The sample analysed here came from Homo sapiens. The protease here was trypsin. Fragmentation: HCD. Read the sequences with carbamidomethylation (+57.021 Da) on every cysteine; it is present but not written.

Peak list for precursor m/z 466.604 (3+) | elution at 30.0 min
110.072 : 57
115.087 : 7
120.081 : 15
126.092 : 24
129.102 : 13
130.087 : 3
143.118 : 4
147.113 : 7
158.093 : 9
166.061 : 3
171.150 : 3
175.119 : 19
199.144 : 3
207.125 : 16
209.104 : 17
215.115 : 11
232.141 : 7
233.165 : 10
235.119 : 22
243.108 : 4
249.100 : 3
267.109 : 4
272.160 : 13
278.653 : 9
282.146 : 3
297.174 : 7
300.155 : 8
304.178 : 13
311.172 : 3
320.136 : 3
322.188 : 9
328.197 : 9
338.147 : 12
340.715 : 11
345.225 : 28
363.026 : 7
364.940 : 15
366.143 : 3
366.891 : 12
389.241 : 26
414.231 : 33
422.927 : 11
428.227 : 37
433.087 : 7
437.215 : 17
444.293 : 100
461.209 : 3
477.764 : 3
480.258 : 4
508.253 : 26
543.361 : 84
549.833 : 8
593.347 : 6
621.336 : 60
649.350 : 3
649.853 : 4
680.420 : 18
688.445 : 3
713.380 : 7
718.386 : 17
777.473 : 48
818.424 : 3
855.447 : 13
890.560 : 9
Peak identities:
175.119 → y1
232.141 → y2
345.225 → y3
444.293 → y4
543.361 → y5
680.420 → y6
340.715 → y6++
777.473 → y7
389.241 → y7++
890.560 → y8
549.833 → y10++
366.891 → y10+++
300.155 → b2
437.215 → b3
508.253 → b4
621.336 → b5
311.172 → b5++
718.386 → b6
855.447 → b7
428.227 → b7++
477.764 → b8++
158.093 → y1-NH3
215.115 → y2-NH3
328.197 → y3-NH3
282.146 → b2-H2O
143.118 → a1
272.160 → a2
480.258 → a4
171.150 → int. VV-CO
199.144 → int. VV
207.125 → int. PH-CO
209.104 → int. HA
235.119 → int. PH
249.100 → int. EH-H2O
267.109 → int. EH
320.136 → int. EHA-H2O
322.188 → int. HAI
338.147 → int. EHA
110.072 → imm H
Best candidate: [+42.0106]-KEHAIPHVVLGR
Probability: 0.99
Competing matches: none found
Elemental formula: C63H104N20O16
Intensity explained: 77%
Cleavages seen: 10 of 11
Neutral mass: 1396.790 Da